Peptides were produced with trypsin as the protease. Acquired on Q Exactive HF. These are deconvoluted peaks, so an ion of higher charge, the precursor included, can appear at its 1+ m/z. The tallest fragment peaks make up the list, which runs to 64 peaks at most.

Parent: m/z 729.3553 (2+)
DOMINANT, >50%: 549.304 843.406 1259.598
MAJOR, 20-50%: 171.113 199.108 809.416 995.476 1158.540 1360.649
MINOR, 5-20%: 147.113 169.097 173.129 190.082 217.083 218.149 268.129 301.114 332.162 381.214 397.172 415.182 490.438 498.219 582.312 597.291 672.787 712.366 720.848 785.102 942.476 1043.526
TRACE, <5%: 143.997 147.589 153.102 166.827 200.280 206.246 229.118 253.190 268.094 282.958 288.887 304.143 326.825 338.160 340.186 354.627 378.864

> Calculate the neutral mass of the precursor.
Neutral mass = 2 × (m/z − 1.00728) = 1456.696 Da.

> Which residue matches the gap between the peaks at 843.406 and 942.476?
The separation is 99.070, consistent with valine (V) at residue mass 99.068.

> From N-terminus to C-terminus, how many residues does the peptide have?
The peptide has 13 residues.

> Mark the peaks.
147.113: y1
169.097: internal PA
171.113: a2
199.108: b2
217.083: internal SE
218.149: y2
268.129: b3-H2O
332.162: internal TVM
381.214: y3
397.172: b4-H2O
415.182: b4
498.219: b5-H2O
549.304: y5
597.291: b6-H2O
712.366: y6
843.406: y7
942.476: y8
1043.526: y9
1259.598: y11
1360.649: y12

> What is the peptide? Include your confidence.
PTSETVMYPAYAK, 99%